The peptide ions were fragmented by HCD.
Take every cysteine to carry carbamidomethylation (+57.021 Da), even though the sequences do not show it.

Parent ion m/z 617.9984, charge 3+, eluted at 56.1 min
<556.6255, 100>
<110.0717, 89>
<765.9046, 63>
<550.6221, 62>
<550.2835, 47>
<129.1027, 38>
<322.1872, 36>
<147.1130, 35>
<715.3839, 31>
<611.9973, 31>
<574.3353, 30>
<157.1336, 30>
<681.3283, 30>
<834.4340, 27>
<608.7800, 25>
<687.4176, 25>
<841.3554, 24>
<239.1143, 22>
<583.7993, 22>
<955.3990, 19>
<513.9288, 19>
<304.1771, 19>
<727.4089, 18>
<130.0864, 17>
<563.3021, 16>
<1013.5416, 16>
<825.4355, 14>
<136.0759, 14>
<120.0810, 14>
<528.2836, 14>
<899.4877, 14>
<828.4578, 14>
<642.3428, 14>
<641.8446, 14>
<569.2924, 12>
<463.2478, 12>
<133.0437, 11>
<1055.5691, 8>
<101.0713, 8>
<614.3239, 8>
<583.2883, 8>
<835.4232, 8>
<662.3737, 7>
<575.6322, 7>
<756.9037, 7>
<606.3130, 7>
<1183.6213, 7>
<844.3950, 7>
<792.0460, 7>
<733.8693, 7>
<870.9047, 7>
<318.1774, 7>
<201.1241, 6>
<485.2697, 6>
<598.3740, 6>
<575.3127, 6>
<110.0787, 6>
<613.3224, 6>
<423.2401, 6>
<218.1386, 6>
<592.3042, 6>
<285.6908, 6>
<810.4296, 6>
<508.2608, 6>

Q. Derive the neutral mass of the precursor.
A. It is 1850.973 Da, since (m/z − 1.00728) × 3 gives that value.

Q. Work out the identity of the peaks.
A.
556.63	y15^3
110.07	imm(H)
765.90	y14^2
129.10	y1-H2O
322.19	b3
147.11	y1
715.38	y13^2
612.00	prec-H2O^3
574.34	y5
157.13	a2
834.43	y15^2
687.42	y6
239.11	int. HT
583.80	y11-NH3^2
304.18	b3-H2O
130.09	y1-NH3
825.44	y15-H2O^2
120.08	imm(F)
528.28	y10^2
642.34	y12^2 isotope
641.84	y12^2
1055.57	y10
101.07	imm(Q)
583.29	b11^2
756.90	y14-H2O^2
1183.62	y11
423.24	b4
592.30	y11^2

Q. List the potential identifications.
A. AIHTFVQSGSHLAAREK (confidence 99%)